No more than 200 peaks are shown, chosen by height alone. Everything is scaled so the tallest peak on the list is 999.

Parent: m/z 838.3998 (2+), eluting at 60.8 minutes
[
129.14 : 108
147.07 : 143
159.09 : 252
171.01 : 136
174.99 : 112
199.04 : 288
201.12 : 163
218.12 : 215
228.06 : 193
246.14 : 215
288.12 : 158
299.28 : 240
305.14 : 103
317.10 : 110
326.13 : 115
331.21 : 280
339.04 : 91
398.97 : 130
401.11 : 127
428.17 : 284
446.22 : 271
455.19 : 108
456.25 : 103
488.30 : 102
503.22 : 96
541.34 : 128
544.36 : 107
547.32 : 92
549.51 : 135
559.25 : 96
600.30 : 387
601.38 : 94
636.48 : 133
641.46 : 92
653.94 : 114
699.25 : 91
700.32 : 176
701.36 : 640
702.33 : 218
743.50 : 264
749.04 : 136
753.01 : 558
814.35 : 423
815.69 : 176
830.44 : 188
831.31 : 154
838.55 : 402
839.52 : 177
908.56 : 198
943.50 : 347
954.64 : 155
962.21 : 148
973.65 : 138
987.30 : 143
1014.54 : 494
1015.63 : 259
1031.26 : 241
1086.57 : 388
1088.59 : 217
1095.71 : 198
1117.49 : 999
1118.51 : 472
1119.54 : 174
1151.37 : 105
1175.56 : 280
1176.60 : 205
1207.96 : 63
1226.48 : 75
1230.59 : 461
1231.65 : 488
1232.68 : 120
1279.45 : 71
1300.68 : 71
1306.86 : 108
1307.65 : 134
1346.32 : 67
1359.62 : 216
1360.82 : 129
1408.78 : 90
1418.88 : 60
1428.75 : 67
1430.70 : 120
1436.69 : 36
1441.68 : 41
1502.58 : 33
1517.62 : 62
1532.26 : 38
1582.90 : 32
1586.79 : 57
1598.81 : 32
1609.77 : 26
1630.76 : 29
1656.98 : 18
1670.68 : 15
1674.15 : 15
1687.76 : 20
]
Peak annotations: 174.99 [y1 +R]; 331.21 [y3 +GV]; 600.30 [y6 +GPD]; 701.36 [y7 +T]; 814.35 [y8 +I]; 943.50 [y9 +E]; 1014.54 [y10 +A]; 1117.49 [y11 +C]; 1230.59 [y12 +L]; 1359.62 [y13 +E]; 1430.70 [y14 +A]; 1517.62 [y15 +S]; 159.09 [b2 +TG]; 246.14 [b3 +S]; 317.10 [b4 +A]; 559.25 [b6 +EL]; 228.06 [b3-H2O]; 428.17 [b5-H2O]; 541.34 [b6-H2O]; 218.12 [a3]; 446.22 [b5 or y4]; 601.38 [y6 iso1]; 702.33 [y7 iso1]; 1015.63 [y10 iso1]; 1118.51 [y11 iso1]
Call: TGSAELCAEITGPDGVR (99%)
Calculated mass: 1674.7883 Da; Precursor mass error: -1.9 ppm; Share of listed intensity explained: 43%; Bond coverage: 12 of 16; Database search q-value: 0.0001; Taxon: Mus musculus; Observed mass: 1674.785 Da; Residues whose order the peaks leave open: T1-G2, G12-D14, G15-V16

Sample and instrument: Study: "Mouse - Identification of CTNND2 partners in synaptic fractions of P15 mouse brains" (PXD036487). Sample: Mus musculus. Experimental condition: strain: Swiss; material: brain synaptic membrane fraction; time: postnatal day 15. Enzyme used for proteolysis: trypsin. Acquisition details: instrument Orbitrap Fusion, fragmentation HCD. Fragments were measured at unit resolution, so match them within 0.5 m/z.